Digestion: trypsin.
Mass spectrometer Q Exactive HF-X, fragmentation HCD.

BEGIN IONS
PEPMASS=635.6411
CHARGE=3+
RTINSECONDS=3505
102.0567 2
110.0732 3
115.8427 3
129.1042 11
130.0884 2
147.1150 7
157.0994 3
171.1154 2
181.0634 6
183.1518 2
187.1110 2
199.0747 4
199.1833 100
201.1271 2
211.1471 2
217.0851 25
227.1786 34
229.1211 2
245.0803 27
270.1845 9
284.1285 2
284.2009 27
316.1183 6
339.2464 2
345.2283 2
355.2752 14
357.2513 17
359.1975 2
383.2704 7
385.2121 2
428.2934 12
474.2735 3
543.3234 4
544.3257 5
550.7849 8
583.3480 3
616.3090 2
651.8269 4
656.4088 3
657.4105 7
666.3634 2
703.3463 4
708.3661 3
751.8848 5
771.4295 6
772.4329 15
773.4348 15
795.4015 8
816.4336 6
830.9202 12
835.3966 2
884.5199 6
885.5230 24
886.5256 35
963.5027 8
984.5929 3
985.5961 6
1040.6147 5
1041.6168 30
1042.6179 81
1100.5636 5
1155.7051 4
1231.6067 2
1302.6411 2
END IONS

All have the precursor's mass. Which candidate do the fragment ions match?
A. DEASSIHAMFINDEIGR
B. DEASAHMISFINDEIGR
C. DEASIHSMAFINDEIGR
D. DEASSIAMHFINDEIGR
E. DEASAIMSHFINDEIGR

Chosen: D (DEASSIAMHFINDEIGR).

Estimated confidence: firm, 99%
Identified fragments: 245.0803 -> b2, 217.0851 -> a2, 830.9202 -> y15++, 795.4015 -> y14++, 963.5027 -> y8, 550.7849 -> y9++, 316.1183 -> b3, 816.4336 -> y7, 1100.5636 -> y9, 751.8848 -> y13++, 703.3463 -> y6, 651.8269 -> y11++, 110.0732 -> imm(H), 474.2735 -> y4, 708.3661 -> y12++, 616.3090 -> y10++, 359.1975 -> int(ASSI), 102.0567 -> imm(E), 1231.6067 -> y10, 345.2283 -> y3, 1302.6411 -> y11